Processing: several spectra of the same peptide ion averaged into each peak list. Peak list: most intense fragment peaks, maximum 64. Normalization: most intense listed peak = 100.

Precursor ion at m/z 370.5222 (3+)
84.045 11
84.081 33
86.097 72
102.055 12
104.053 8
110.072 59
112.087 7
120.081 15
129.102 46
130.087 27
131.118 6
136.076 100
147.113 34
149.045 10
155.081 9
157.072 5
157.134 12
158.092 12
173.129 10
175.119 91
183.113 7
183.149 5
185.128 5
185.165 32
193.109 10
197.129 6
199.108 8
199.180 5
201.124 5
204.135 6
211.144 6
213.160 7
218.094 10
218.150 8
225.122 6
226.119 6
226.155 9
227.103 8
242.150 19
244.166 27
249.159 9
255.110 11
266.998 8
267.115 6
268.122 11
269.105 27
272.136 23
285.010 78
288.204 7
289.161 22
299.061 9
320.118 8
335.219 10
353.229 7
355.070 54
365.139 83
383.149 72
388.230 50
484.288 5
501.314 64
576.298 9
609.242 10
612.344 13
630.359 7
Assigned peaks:
m/z 175.12: y1
m/z 289.16: y2
m/z 388.23: y3
m/z 501.31: y4
m/z 630.36: y5
m/z 269.11: b2
m/z 383.15: b3
m/z 609.24: b5
m/z 158.09: y1-NH3
m/z 272.14: y2-NH3
m/z 484.29: y4-NH3
m/z 612.34: y5-H2O
m/z 365.14: b3-H2O
m/z 185.17: internal LV-CO
m/z 199.11: internal PE-CO
m/z 213.16: internal LV
m/z 227.10: internal PE
m/z 84.05: imm. E-H2O
m/z 86.10: imm. L/I
m/z 102.06: imm. E
m/z 104.05: imm. M
m/z 110.07: imm. H
m/z 112.09: imm. R-NH3
Best candidate: HMNPELVNR
Est. probability: 99%
Runners-up: n/a
Mods: none
Formula: C46H76N16O14S
Intensity explained: 51%
Organism: Escherichia coli
Stretches of unproven order: H1-M2

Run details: Sample origin: Escherichia coli. How were the ions fragmented? By HCD.